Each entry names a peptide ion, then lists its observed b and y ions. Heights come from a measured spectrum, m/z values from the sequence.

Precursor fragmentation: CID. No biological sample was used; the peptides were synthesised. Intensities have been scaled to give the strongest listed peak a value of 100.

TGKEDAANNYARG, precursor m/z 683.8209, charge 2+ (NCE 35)
287.171 19 b3
303.178 11 y3
416.214 44 b4
451.204 2 b9^2
466.241 33 y4
476.218 4 y9^2
531.241 48 b5
540.739 6 y10^2
568.254 6 b11^2
580.284 43 y5
602.278 57 b6
604.786 100 y11^2
633.297 48 y12^2
646.305 65 b12^2
673.315 13 b7
694.327 50 y6
765.364 81 y7
787.358 9 b8
836.401 85 y8
901.401 15 b9
951.428 96 y9
1064.464 9 b10
1080.470 96 y10
1135.501 11 b11

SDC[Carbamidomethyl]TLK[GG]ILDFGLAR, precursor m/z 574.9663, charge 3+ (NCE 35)
175.119 3 y1
203.066 3 b2
246.156 6 y2
282.169 4 y5^2
339.682 5 y6^2
359.240 12 y3
363.097 3 b3
396.224 9 y7^2
410.187 3 b6^2
416.262 53 y4
452.766 20 y8^2
464.145 5 b4
466.729 9 b7^2
523.271 32 b8^2
563.330 63 y5
580.784 1 b9^2
630.377 11 y10^2
654.319 21 b10^2
678.357 100 y6
680.901 23 y11^2
682.829 3 b11^2
739.371 8 b12^2
760.916 37 y12^2
774.890 4 b13^2
791.441 27 y7
818.430 2 y13^2
819.367 14 b6
904.525 7 y8
932.451 18 b7
1045.535 3 b8
1160.562 2 b9

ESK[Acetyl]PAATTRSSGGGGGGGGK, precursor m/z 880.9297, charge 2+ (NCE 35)
318.177 1 y4
375.199 4 y5
387.187 9 b3
432.220 3 y6
467.228 1 y12^2
489.242 3 y7
546.263 5 y8
603.284 9 y9
603.795 3 y15^2
608.302 2 b12^2
639.313 2 y16^2
665.323 1 b14^2
687.840 100 y17^2
690.317 8 y10
750.856 3 b17^2
772.892 18 y18^2
777.349 8 y11
807.877 5 b19^2
816.408 38 y19^2
933.450 6 y12
984.511 6 b9
1034.497 11 y13
1071.543 3 b10
1135.545 29 y14
1158.575 4 b11
1206.582 19 y15
1215.596 5 b12
1272.618 2 b13
1277.619 9 y16
1329.639 4 b14
1374.672 63 y17
1386.661 3 b15
1443.682 3 b16
1500.704 4 b17
1557.725 2 b18
1614.747 4 b19

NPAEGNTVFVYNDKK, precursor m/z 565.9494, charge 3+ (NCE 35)
195.621 2 y3^2
212.103 10 b2
275.208 18 y2
283.140 6 b3
334.174 6 y5^2
383.708 8 y6^2
412.183 10 b4
457.243 25 y7^2
469.204 2 b5
504.278 16 y4
506.777 8 y8^2
557.301 25 y9^2
583.247 2 b6
614.322 16 y10^2
642.833 84 y11^2
667.341 24 y5
684.295 14 b7
707.354 90 y12^2
742.873 100 y13^2
766.409 24 y6
783.363 12 b8
791.399 14 y14^2
913.478 35 y7
930.432 4 b9
1012.546 4 y8
1029.500 4 b10

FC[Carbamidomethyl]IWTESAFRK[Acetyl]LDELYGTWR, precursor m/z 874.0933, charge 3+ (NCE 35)
308.106 11 b2
361.198 4 y2
421.190 8 b3
462.246 4 y3
462.732 1 y7^2
519.267 23 y4
520.246 4 y8^2
576.788 3 y9^2
607.270 5 b4
649.803 2 b10^2
682.331 24 y5
708.317 6 b5
734.856 12 b11^2
739.891 11 y11^2
791.398 14 b12^2
795.415 9 y6
813.425 17 y12^2
837.360 12 b6
848.911 26 b13^2
892.460 9 y14^2
913.433 18 b14^2
924.392 15 b7
956.981 14 y15^2
969.975 20 b15^2
995.429 5 b8
1007.505 39 y16^2
1039.484 20 y8
1051.506 19 b16^2
1080.017 6 b17^2
1100.545 89 y17^2
1130.541 5 b18^2
1142.498 2 b9
1152.568 7 y9
1157.087 100 y18^2
1223.580 3 b19^2
1237.102 2 y19^2
1298.599 1 b10
1322.674 3 y10
1468.704 1 b11

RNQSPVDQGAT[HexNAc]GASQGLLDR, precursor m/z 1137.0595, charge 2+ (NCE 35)
486.242 2 b4
573.336 1 y5
682.363 2 b6
788.426 1 y7
797.390 100 b7
859.463 1 y8
916.485 2 y9
925.449 2 b8
1053.507 2 b10
1220.612 1 y10
1348.670 2 y12
1476.729 61 y13
1591.756 2 y14
1874.909 1 y17

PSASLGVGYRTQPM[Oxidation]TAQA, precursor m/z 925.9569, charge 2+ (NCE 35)
343.161 3 b4
390.198 3 y4
456.245 2 b5
510.251 2 y9^2
513.267 3 b6
545.288 7 b11^2
612.335 11 b7
620.293 1 y11^2
634.286 52 y6
657.844 3 b13^2
669.357 4 b8
698.338 2 y13^2
731.361 8 b14^2
754.880 1 y14^2
762.345 5 y7
781.885 16 b15^2
798.396 4 y15^2
817.404 34 b16^2
832.420 11 b9
833.914 9 y16^2
863.393 11 y8
877.431 5 y17^2
881.433 84 b17^2
988.521 15 b10
1019.494 11 y9
1089.569 9 b11
1182.557 6 y10
1217.627 100 b12
1239.579 35 y11
1314.680 2 b13
1338.647 9 y12
1395.669 17 y13
1461.715 3 b14
1508.753 3 y14
1595.785 2 y15
1633.800 5 b16
1666.822 1 y16

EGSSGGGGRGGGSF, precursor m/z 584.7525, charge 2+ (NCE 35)
166.086 5 y1
253.118 20 y2
274.103 3 b3
310.140 8 y3
347.667 5 y8^2
361.135 5 b4
367.161 3 y4
376.178 10 y9^2
401.676 3 b10^2
404.688 17 y10^2
418.157 7 b5
424.183 30 y5
448.204 45 y11^2
458.697 7 b12^2
475.178 12 b6
491.720 37 y12^2
502.213 58 b13^2
520.231 3 y13^2
580.284 8 y6
637.305 43 y7
694.327 62 y8
745.322 17 b9
751.348 95 y9
802.344 2 b10
808.370 100 y10
859.365 7 b11
895.402 28 y11
916.387 12 b12
1003.419 3 b13

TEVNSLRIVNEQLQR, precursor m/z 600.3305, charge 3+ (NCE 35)
231.098 13 b2
303.178 2 y2
330.166 3 b3
394.206 1 y6^2
400.717 2 b7^2
416.262 3 y3
443.741 2 y7^2
444.209 1 b4
457.259 6 b8^2
506.793 7 b9^2
544.320 3 y4
563.814 3 b10^2
578.333 3 y9^2
628.336 2 b11^2
634.875 6 y10^2
673.363 3 y5
678.391 9 y11^2
692.365 3 b12^2
735.413 33 y12^2
748.907 3 b13^2
784.947 100 y13^2
787.406 16 y6
800.426 1 b7
812.936 4 b14^2
849.468 2 y14^2
886.474 2 y7
913.510 2 b8
1012.579 2 b9

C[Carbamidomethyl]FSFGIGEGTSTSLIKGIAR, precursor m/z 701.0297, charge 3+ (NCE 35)
308.106 10 b2
395.138 8 b3
416.262 7 y4
479.806 1 y9^2
523.322 2 y10^2
542.207 2 b4
544.357 4 y5
573.846 2 y11^2
599.228 4 b5
602.356 15 y12^2
657.441 6 y6
666.878 7 y13^2
695.388 12 y14^2
712.312 3 b6
751.930 9 y15^2
769.334 2 b7
770.525 3 y7
780.441 54 y16^2
853.975 37 y17^2
857.557 3 y8
871.925 3 b17^2
897.491 100 y18^2
898.376 22 b8
958.604 3 y9
971.026 2 y19^2
1045.636 2 y10

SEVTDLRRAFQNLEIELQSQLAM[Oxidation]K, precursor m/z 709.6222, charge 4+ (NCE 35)
294.148 4 y2
347.184 3 y6^2
365.185 9 y3
411.213 3 y7^2
467.755 4 y8^2
478.269 10 y4
479.259 3 b8^2
514.778 1 b9^2
588.818 2 y10^2
591.648 4 b15^3
606.328 13 y5
634.662 28 b16^3
652.341 5 b11^2
672.357 12 b17^3
693.360 40 y6
744.054 20 b19^3
765.905 5 b13^2
766.903 1 y13^2
786.740 6 b20^3
821.419 21 y7
824.434 19 b21^3
830.426 33 b14^2
848.114 14 b22^3
873.802 1 y22^3
886.968 31 b15^2
897.125 24 b23^3
916.816 2 y23^3
934.503 5 y8
951.489 100 b16^2
1008.031 19 b17^2
1063.545 3 y9
1072.061 13 b18^2
1179.606 5 b20^2

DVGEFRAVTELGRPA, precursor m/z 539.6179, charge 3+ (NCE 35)
187.108 9 y2
215.103 7 b2
257.161 1 y5^2
321.682 1 y6^2
343.209 1 y3
372.206 7 y7^2
388.190 1 b7^2
400.230 46 y4
401.167 13 b4
437.725 13 b8^2
488.248 9 b9^2
513.314 11 y5
552.770 10 b10^2
609.312 49 b11^2
637.822 4 b12^2
642.357 6 y6
673.365 3 y12^2
701.875 100 y13^2
704.336 2 b6
715.873 17 b13^2
743.405 13 y7
764.399 1 b14^2
775.373 2 b7
874.442 6 b8
975.489 1 b9
1104.532 4 b10

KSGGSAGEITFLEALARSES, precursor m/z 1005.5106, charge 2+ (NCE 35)
417.209 3 b5
478.226 9 y4
488.246 6 b6
518.259 1 b11^2
545.268 3 b7
549.263 17 y5
639.322 3 b13^2
662.347 21 y6
674.310 18 b8
733.384 53 y7
761.891 2 y14^2
787.394 30 b9
844.952 28 b17^2
862.427 42 y8
869.436 2 y17^2
888.442 33 b10
897.947 3 y18^2
941.463 8 y19^2
952.989 100 b19^2
975.511 42 y9
1035.510 10 b11
1122.579 43 y10
1148.595 15 b12
1223.627 79 y11
1277.637 20 b13
1336.711 51 y12
1348.674 7 b14
1461.758 12 b15
1465.753 26 y13
1522.775 31 y14
1532.796 6 b16
1593.812 12 y15
1680.844 6 y16
1737.865 7 y17
1794.887 13 y18
1881.919 14 y19

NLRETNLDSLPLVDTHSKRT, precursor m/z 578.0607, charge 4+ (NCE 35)
228.134 6 b2
276.167 4 y2
307.666 1 b5^2
314.680 2 y5^2
315.170 1 y8^3
364.688 5 b6^2
365.204 11 y6^2
384.235 4 b3
385.216 65 y10^3
404.262 9 y3
421.230 23 b7^2
422.717 9 y7^2
451.921 5 y12^3
472.251 36 y8^2
478.743 31 b8^2
490.263 6 y13^3
491.294 14 y4
513.278 22 b4
522.259 26 b9^2
528.793 29 y9^2
565.972 36 y15^3
599.655 2 y16^3
606.983 1 b16^3
614.326 6 b5
627.328 5 b11^2
628.353 13 y5
633.862 9 y11^2
635.994 2 b17^3
642.669 4 y17^3
677.378 37 y12^2
683.870 4 b12^2
694.703 37 y18^3
728.369 18 b6
729.400 37 y6
730.726 65 b19^3
732.397 5 y19^3
733.404 12 b13^2
734.891 100 y13^2
790.918 1 b14^2
791.433 16 y14^2
841.453 4 b7
844.427 15 y7
848.455 3 y15^2
909.971 1 b16^2
943.496 14 y8
956.480 4 b8
1043.512 7 b9
1156.596 7 b10